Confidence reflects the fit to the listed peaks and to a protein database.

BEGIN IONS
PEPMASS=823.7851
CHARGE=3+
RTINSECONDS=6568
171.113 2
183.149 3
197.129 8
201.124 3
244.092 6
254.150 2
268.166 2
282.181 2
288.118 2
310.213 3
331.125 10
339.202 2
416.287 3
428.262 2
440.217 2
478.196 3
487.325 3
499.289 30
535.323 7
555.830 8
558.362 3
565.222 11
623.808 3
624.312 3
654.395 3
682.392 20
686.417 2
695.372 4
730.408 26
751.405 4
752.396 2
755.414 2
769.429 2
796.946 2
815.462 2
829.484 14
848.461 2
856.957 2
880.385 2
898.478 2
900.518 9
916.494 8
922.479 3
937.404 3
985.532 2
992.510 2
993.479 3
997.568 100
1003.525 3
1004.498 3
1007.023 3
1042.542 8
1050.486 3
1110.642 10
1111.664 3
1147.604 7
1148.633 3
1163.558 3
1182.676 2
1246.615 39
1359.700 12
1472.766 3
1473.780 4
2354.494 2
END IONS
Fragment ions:
171.113,int IG
197.129,b2
244.092,int QD
268.166,int IGP
282.181,int LPA
310.213,b3
331.125,int SQD
339.202,int IGPA
416.287,y4
440.217,int PAVGD
478.196,int FSQD
487.325,y5
499.289,y11(2+)
535.323,b6
555.830,y12(2+)
558.362,y6
654.395,a7
682.392,b7
730.408,y8
769.429,b8
829.484,y9
898.478,b9-H2O
900.518,y10
916.494,b9
997.568,y11
1003.525,b10
1110.642,y12
1246.615,b12
1359.700,b13
1472.766,b14
1473.780,b14 isotope
Candidate sequences: {"PVIGPAFSFSQDILPAVGDAALGVK": 0.99}
Molecular formula: C115H181N27O33 | Calculated mass: 2468.3315 Da | Precursor mass error: +0.8 ppm | Matched intensity: 77% | Bonds covered: 16 of 24 | Protein match: Amino acid/amide ABC transporter substrate-binding protein, HAAT family (Pden_5095, A1BCB1) | Position in protein: 237-261 | Observed mass: 2468.333 Da | Order not fixed by the main ion series: P1-V2, G4-A6, Q11-D12, G18-D19, L22-K25

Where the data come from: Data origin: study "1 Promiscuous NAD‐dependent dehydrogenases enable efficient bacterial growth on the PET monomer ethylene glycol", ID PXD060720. Derived from Paracoccus denitrificans SD1. Sample details: material: cells. Cleavage enzyme: trypsin. Spectra were acquired by HCD fragmentation; the instrument was Orbitrap Exploris 480.